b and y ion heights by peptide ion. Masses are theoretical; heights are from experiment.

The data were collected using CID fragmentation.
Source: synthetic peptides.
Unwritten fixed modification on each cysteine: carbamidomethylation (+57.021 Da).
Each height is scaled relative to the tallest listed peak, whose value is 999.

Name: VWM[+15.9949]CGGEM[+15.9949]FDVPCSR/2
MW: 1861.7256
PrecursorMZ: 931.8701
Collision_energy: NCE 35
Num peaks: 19
422.182 10 y(3)
519.234 999 y(4)
618.303 120 y(5)
650.242 30 b(5)
733.330 50 y(6)
789.296 120 y(13)^2+
836.307 40 b(7)
880.398 60 y(7)
882.336 40 y(14)^2+
983.342 30 b(8)
1027.434 50 y(8)
1130.410 40 b(9)
1156.476 30 y(9)
1213.498 30 y(10)
1245.437 110 b(10)
1270.519 50 y(11)
1344.506 849 b(11)
1430.550 80 y(12)
1688.621 10 b(14)

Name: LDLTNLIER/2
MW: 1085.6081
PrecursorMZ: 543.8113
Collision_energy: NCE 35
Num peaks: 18
175.119 80 y(1)
229.118 270 b(2)
304.162 360 y(2)
342.202 160 b(3)
373.214 10 y(6)^2+
417.246 649 y(3)
429.756 410 y(7)^2+
443.250 210 b(4)
487.269 130 y(8)^2+
530.330 210 y(4)
557.293 90 b(5)
644.373 909 y(5)
670.377 190 b(6)
745.420 879 y(6)
783.461 120 b(7)
858.504 999 y(7)
912.504 100 b(8)
973.531 160 y(8)

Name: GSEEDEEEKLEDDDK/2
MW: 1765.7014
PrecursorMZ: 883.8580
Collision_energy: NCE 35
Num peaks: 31
262.140 220 y(2)
377.167 350 y(3)
403.146 40 b(4)
492.194 380 y(4)
496.233 40 y(8)^2+
518.173 80 b(5)
560.754 20 y(9)^2+
621.236 470 y(5)
625.275 90 y(10)^2+
647.216 70 b(6)
682.789 250 y(11)^2+
734.320 749 y(6)
747.310 400 y(12)^2+
776.258 110 b(7)
810.805 30 b(14)^2+
811.831 290 y(13)^2+
855.347 100 y(14)^2+
862.415 649 y(7)
905.301 180 b(8)
991.458 539 y(8)
1033.396 140 b(9)
1120.500 460 y(9)
1146.480 549 b(10)
1249.543 509 y(10)
1275.522 569 b(11)
1364.570 380 y(11)
1390.549 749 b(12)
1493.613 70 y(12)
1505.576 999 b(13)
1620.603 400 b(14)
1622.655 20 y(13)

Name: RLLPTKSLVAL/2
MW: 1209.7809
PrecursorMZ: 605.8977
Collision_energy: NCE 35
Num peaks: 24
203.139 20 y(2)
270.192 60 b(2)
302.207 30 y(3)
355.240 140 b(6)^2+
366.237 10 y(7)^2+
383.277 999 b(3)
398.756 20 b(7)^2+
455.298 40 b(8)^2+
471.305 20 y(9)^2+
480.329 30 b(4)
502.324 20 y(5)
504.832 200 b(9)^2+
527.847 30 y(10)^2+
540.350 220 b(10)^2+
581.377 210 b(5)
630.419 20 y(6)
709.472 240 b(6)
731.466 10 y(7)
796.504 40 b(7)
828.519 50 y(8)
909.588 130 b(8)
941.603 10 y(9)
1008.656 70 b(9)
1054.687 20 y(10)

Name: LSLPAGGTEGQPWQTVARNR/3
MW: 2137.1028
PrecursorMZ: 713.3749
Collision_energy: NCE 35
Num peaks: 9
564.307 15 y(9)^2+
656.847 31 y(11)^2+
771.892 15 y(13)^2+
800.403 77 y(14)^2+
828.914 154 y(15)^2+
864.432 61 y(16)^2+
912.959 999 y(17)^2+
969.501 77 y(18)^2+
1013.017 31 y(19)^2+

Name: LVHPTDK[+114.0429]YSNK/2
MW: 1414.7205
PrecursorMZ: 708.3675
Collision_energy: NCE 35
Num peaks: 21
332.177 180 b(6)^2+
348.188 20 y(3)
350.219 430 b(3)
511.251 30 y(4)
533.762 140 y(8)^2+
534.777 10 b(8)^2+
548.319 30 b(5)
578.293 30 b(9)^2+
602.291 999 y(9)^2+
635.315 30 b(10)^2+
651.826 120 y(10)^2+
663.346 210 b(6)
753.389 160 y(5)
868.416 10 y(6)
905.484 20 b(7)
969.464 90 y(7)
1066.516 909 y(8)
1068.547 70 b(8)
1155.579 20 b(9)
1203.575 30 y(9)
1269.622 10 b(10)

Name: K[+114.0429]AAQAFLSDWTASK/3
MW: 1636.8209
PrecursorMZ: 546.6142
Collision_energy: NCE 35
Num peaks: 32
203.618 20 y(4)^2+
234.145 110 y(2)
257.143 10 b(4)^2+
292.661 30 b(5)^2+
305.182 110 y(3)
314.182 50 b(2)
366.195 500 b(6)^2+
385.219 30 b(3)
397.688 200 y(7)^2+
406.230 190 y(4)
422.737 769 b(7)^2+
454.230 280 y(8)^2+
466.253 300 b(8)^2+
513.278 90 b(4)
523.767 250 b(9)^2+
527.764 200 y(9)^2+
563.282 20 y(10)^2+
584.315 340 b(5)
592.309 240 y(5)
616.807 170 b(10)^2+
627.312 20 y(11)^2+
662.830 30 y(12)^2+
667.330 130 b(11)^2+
698.349 40 y(13)^2+
702.849 360 b(12)^2+
707.336 370 y(6)
731.383 509 b(6)
746.365 130 b(13)^2+
794.368 999 y(7)
844.468 110 b(7)
907.452 310 y(8)
1054.520 10 y(9)

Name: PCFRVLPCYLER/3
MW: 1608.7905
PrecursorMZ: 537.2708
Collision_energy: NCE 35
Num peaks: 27
175.119 80 y(1)
258.091 120 b(2)
281.134 80 b(4)^2+
304.162 40 y(2)
330.668 130 b(5)^2+
370.673 20 y(5)^2+
387.210 480 b(6)^2+
405.159 20 b(3)
417.246 110 y(3)
419.200 539 y(6)^2+
435.736 130 b(7)^2+
475.742 40 y(7)^2+
515.752 150 b(8)^2+
525.276 70 y(8)^2+
561.260 40 b(4)
580.309 250 y(4)
597.283 130 b(9)^2+
603.327 40 y(9)^2+
653.825 60 b(10)^2+
660.329 120 b(5)
676.861 989 y(10)^2+
718.347 150 b(11)^2+
740.340 190 y(5)
756.876 999 y(11)^2+
773.413 470 b(6)
837.392 589 y(6)
1030.496 10 b(8)

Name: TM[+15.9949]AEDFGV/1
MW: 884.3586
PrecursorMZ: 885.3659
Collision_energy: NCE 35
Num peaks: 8
320.127 10 b(3)
322.176 10 y(3)
449.170 120 b(4)
564.197 260 b(5)
566.246 40 y(5)
637.283 160 y(6)
711.265 999 b(6)
768.287 639 b(7)

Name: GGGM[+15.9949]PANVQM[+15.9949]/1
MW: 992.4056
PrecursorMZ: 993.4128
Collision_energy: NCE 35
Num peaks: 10
393.180 20 y(3)
487.197 20 b(6)
507.223 40 y(4)
601.240 90 b(7)
675.313 999 y(6)
700.308 400 b(8)
822.348 50 y(7)
828.367 739 b(9)
879.370 90 y(8)
936.391 40 y(9)

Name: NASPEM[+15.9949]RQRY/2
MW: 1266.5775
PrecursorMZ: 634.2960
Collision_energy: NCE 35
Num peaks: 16
186.087 192 b(2)
273.119 115 b(3)
338.182 115 y(2)
385.192 999 y(5)^2+
465.709 38 b(8)^2+
466.241 768 y(3)
498.240 269 y(7)^2+
499.215 230 b(5)
541.756 346 y(8)^2+
543.759 999 b(9)^2+
577.275 192 y(9)^2+
622.342 115 y(4)
769.377 192 y(5)
802.351 115 b(7)
930.410 77 b(8)
995.473 77 y(7)

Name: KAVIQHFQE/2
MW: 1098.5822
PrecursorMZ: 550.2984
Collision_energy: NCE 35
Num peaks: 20
200.139 70 b(2)
276.119 220 y(2)
299.208 90 b(3)
339.208 50 b(6)^2+
344.656 40 y(5)^2+
401.198 40 y(6)^2+
412.292 430 b(4)
423.187 170 y(3)
450.732 70 y(7)^2+
476.772 999 b(8)^2+
486.251 240 y(8)^2+
540.350 230 b(5)
560.246 270 y(4)
677.409 470 b(6)
688.305 230 y(5)
801.389 240 y(6)
824.478 529 b(7)
900.457 210 y(7)
952.536 40 b(8)
971.495 310 y(8)

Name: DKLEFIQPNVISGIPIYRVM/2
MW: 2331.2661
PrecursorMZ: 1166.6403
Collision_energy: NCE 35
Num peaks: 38
357.213 10 b(3)
405.228 20 y(3)
486.256 30 b(4)
568.291 70 y(4)
633.324 40 b(5)
681.375 30 y(5)
729.911 20 y(13)^2+
746.408 110 b(6)
777.930 20 b(14)^2+
778.428 719 y(6)
793.940 20 y(14)^2+
874.467 170 b(7)
891.512 30 y(7)
924.016 20 y(16)^2+
948.534 80 y(8)
971.520 20 b(8)
988.537 20 y(17)^2+
1035.566 270 y(9)
1042.581 60 b(18)^2+
1045.079 10 y(18)^2+
1085.563 20 b(9)
1092.115 170 b(19)^2+
1109.127 300 y(19)^2+
1148.650 300 y(10)
1184.631 40 b(10)
1247.718 40 y(11)
1297.715 90 b(11)
1361.761 40 y(12)
1384.747 40 b(12)
1441.769 40 b(13)
1458.814 999 y(13)
1554.853 300 b(14)
1586.872 300 y(14)
1699.956 100 y(15)
1764.990 30 b(16)
1847.025 80 y(16)
1928.053 20 b(17)
1976.067 30 y(17)

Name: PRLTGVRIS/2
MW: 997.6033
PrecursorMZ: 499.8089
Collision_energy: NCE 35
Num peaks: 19
219.134 30 y(2)
237.655 60 y(4)^2+
254.161 150 b(2)
312.695 40 b(6)^2+
367.245 60 b(3)
373.232 40 y(7)^2+
375.235 20 y(3)
390.746 999 b(7)^2+
447.288 569 b(8)^2+
451.283 70 y(8)^2+
468.293 210 b(4)
474.303 30 y(4)
525.314 20 b(5)
531.325 40 y(5)
624.383 100 b(6)
632.373 120 y(6)
745.457 290 y(7)
780.484 60 b(7)
893.568 80 b(8)